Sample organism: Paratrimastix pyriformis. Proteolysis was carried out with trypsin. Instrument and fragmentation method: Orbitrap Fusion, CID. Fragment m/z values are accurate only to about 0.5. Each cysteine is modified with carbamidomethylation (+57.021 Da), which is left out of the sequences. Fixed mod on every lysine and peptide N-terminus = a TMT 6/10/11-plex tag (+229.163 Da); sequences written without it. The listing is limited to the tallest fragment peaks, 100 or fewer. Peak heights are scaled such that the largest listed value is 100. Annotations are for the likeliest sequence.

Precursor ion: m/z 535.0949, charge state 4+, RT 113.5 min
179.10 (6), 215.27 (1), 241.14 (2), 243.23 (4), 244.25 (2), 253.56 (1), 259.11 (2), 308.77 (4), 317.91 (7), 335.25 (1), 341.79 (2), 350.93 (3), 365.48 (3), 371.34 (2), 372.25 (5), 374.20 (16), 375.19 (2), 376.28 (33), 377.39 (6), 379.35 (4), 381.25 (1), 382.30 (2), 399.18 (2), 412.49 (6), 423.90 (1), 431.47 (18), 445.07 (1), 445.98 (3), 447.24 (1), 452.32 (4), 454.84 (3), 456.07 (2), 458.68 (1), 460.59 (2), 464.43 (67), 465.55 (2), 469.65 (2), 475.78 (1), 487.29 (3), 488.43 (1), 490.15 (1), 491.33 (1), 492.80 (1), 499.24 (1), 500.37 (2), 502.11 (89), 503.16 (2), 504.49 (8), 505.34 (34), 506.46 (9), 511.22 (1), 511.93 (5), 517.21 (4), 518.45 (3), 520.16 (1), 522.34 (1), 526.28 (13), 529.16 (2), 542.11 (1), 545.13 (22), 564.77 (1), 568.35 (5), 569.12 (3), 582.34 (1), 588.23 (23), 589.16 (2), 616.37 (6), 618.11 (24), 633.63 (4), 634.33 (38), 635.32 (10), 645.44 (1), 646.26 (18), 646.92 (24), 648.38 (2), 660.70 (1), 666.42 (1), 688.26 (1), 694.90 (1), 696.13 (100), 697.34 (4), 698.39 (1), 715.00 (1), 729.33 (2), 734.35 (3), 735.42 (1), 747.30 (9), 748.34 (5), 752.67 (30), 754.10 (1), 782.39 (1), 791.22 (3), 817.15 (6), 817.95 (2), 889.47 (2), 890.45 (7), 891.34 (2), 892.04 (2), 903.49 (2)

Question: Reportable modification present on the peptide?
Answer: Nope.

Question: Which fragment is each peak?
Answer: 374.20 -> y4(2+) | 376.28 -> y1 | 377.39 -> y1 iso1 | 452.32 -> y6(2+) | 487.29 -> y2-H2O | 488.43 -> y2-H2O iso1 | 502.11 -> y7(2+) | 505.34 -> y2 | 506.46 -> y2 iso1 | 568.35 -> b6(2+) | 616.37 -> y3-H2O | 618.11 -> b7(2+) | 634.33 -> y3 | 635.32 -> y3 iso1 | 646.92 -> b8(2+) | 696.13 -> b9(2+) | 747.30 -> y4 | 748.34 -> y4 iso1 | 752.67 -> b10(2+) | 817.15 -> b11(2+)

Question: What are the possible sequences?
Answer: KLPPQLVGVIEEK (very strong)

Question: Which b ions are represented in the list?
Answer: b6, b7, b8, b9, b10 and b11.

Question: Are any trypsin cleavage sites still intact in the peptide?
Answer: Cleavage was missed after K1, for a total of 1.

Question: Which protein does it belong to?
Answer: CAAX prenyl protease (PAPYR_438, A0ABQ8UZI0), residues 48 to 60.